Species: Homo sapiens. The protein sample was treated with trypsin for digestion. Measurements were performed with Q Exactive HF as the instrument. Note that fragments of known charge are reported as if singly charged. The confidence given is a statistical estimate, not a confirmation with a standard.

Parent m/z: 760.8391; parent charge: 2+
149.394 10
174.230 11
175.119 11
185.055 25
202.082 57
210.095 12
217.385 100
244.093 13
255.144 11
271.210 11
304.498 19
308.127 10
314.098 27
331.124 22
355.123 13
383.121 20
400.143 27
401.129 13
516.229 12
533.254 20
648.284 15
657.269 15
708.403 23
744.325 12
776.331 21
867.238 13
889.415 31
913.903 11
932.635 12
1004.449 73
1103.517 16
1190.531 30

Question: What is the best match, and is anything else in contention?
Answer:
1. SNESVDIQDQEEK [almost certain]

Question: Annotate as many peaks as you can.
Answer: b2-NH3 (185.055), b2 (202.082), int. NE (244.093), b3-NH3 (314.098), b3 (331.124), b4-H2O (400.143), b4-NH3 (401.129), y4-NH3 (516.229), y4 (533.254), y5 (648.284), y6 (776.331), y7 (889.415), y8 (1004.449), y9 (1103.517)

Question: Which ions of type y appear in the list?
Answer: y4, y5, y6, y7, y8 and y9.